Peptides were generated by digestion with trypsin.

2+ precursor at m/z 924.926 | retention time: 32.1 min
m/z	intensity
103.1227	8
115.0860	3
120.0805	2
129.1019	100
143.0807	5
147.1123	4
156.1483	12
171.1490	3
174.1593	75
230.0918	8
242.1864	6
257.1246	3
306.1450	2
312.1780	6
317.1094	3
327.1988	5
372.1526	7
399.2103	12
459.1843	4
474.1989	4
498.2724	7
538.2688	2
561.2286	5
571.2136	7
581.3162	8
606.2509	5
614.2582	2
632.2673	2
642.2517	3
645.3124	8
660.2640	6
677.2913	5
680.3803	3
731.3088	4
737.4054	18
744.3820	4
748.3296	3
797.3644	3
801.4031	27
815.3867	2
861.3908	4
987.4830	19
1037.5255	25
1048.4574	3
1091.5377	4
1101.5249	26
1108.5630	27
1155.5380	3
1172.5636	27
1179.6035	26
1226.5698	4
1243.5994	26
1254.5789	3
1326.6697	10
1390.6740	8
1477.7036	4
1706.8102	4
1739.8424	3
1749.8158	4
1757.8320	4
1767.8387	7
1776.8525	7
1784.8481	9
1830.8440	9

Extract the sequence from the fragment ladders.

The precursor ion at m/z 924.926 carries charge 2+, so its neutral mass is 1847.837 Da.

y ladder as read from the C-terminus, with water plus a proton (19.018) as the base:
y2 312.1780: +293.1602 = tentatively H + R, order unknown
y3 399.2103: +87.0323 = S
y5 645.3124: +246.1021 = tentatively M(+15.99) + V, order unknown
y6 744.3820: +99.0696 = V
y7 801.4031: +57.0211 = G
y8 987.4830: +186.0799 = W
y9 1101.5249: +114.0419 = N
y10 1172.5636: +71.0387 = A
y11 1243.5994: +71.0358 = A
y12 1390.6740: +147.0746 = F
y13 1477.7036: +87.0296 = S
Taking the last y ion from MH+ leaves 371.14 = an open gap

From a start of one proton (1.007), the b ions read from the N-terminal end:
b2 143.0807: +142.0734 = a mass that would fit A + A
b3 257.1246: +114.0439 = N
b4 372.1526: +115.0280 = D
b5 459.1843: +87.0317 = S
b6 606.2509: +147.0666 = F
b7 677.2913: +71.0404 = A
b8 748.3296: +71.0383 = A
b10 1048.4574: +300.1278 = tentatively H + Y, or N + W, order unknown

That gives (142.0734 Da)NDSFAANWGV(246.1021 Da)S(293.1602 Da); these steps do not settle the rest.

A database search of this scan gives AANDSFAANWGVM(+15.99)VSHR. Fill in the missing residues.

The gap of 142.0734 is AA, calculated 142.074.
The gap of 246.1021 is M(+15.99)V, calculated 246.104.
The gap of 293.1602 is HR, calculated 293.160.
Calculated mass 1847.837 Da; observed 1847.837 Da.

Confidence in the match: near certain, 99%
Ions assigned: 312.18 y2; 399.21 y3; 645.31 y5; 744.38 y6; 801.40 y7; 987.48 y8; 1101.52 y9; 1172.56 y10; 1243.60 y11; 1390.67 y12; 1477.70 y13; 143.08 b2; 257.12 b3; 372.15 b4; 459.18 b5; 606.25 b6; 677.29 b7; 748.33 b8; 1048.46 b10; 581.32 y5-CH4SO; 680.38 y6-CH4SO; 737.41 y7-CH4SO; 1037.53 y9-CH4SO; 1108.56 y10-CH4SO; 1155.54 y10-NH3; 1179.60 y11-CH4SO; 1226.57 y11-NH3; 1326.67 y12-CH4SO; 660.26 b7-NH3; 115.09 a2; 306.15 int(SFA); 317.11 int(NDS); 120.08 imm. F